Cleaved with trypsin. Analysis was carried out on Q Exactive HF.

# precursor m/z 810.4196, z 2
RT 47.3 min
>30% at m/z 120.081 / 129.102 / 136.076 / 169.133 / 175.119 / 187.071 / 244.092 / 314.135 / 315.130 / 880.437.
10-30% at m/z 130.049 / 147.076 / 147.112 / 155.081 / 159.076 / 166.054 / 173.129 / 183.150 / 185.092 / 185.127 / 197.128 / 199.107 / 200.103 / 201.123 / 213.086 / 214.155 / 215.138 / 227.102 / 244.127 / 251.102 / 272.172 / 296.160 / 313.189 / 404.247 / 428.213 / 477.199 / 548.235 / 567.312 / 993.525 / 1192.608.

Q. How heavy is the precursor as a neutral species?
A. Subtract 1.00728 from the m/z and multiply the result by 2: 1618.825 Da.

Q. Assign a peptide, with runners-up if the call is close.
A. ADQIAQLPTDYASVK [high, 99%]

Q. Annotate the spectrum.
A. y_1 (147.112), y_4 (404.247), y_5 (567.312), y_8 (880.437), y_9 (993.525), y_11 (1192.608), b_2 (187.071), b_3 (315.130), b_4 (428.213), y_1-H2O (129.102), a_2 (159.076), int QIA (313.189), int PTD (314.135), int PTDY (477.199), int PTDYA (548.235), imm Y (136.076)

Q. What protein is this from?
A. ATP synthase subunit gamma (IFM46972_02603, A0A8H3NCV1, Aspergillus udagawae), residues 168 to 182; it is shared, with other genes numbering 5.

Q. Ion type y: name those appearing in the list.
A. y1, y4, y5, y8, y9 and y11.

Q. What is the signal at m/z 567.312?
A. Peak at m/z 567.312, assigned y_5: the last 5 residues (YASVK), charge 1+.

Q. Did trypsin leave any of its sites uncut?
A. No missed cleavages.